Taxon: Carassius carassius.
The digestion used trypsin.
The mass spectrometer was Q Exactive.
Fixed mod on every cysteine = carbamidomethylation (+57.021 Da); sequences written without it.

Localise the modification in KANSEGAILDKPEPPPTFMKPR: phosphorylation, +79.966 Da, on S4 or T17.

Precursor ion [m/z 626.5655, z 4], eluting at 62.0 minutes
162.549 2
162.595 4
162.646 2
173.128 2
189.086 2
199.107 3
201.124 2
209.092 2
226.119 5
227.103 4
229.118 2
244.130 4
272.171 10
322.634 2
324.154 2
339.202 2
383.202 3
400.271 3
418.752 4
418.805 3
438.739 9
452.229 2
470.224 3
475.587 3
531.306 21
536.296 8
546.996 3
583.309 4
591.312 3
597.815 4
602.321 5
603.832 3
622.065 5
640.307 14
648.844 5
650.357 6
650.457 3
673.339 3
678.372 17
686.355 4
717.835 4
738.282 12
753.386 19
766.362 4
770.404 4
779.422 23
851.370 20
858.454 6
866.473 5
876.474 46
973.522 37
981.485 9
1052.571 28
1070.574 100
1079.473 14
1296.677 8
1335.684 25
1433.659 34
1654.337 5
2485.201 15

The site turns out to be S4: KANS(+79.97)EGAILDKPEPPPTFMKPR. The evidence from y7 at 876.474, y8 at 973.522 and y9 at 1070.574 fits S4 and not T17.

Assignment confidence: 0.99
Marked peaks: [(272.17, "y2 +PR"), (400.27, "y3 +K"), (531.31, "y4 +M"), (678.37, "y5 +F"), (779.42, "y6 +T"), (876.47, "y7 +P"), (438.74, "y7 2+"), (973.52, "y8 +P"), (1070.57, "y9 +P"), (1296.68, "y11 +PE"), (648.84, "y11 2+"), (475.59, "y12 3+ +K"), (770.40, "y13 2+ +D"), (738.28, "b7"), (851.37, "b8 +I"), (1079.47, "b10 +LD"), (1433.66, "b13 +KPE"), (858.45, "y7-H2O"), (1052.57, "y9-H2O"), (591.31, "y10-H2O 2+"), (383.20, "b4-H3PO4"), (640.31, "b7-H3PO4"), (753.39, "b8-H3PO4"), (866.47, "b9-H3PO4"), (981.49, "b10-H3PO4"), (603.83, "b12-H3PO4 2+"), (1335.68, "b13-H3PO4"), (622.07, "parent-H2O 4+"), (199.11, "int PT"), (201.12, "int LD-CO"), (209.09, "int PE-H2O"), (227.10, "int PE"), (229.12, "int LD"), (244.13, "int DK"), (324.15, "int PEP"), (470.22, "int DKPE")]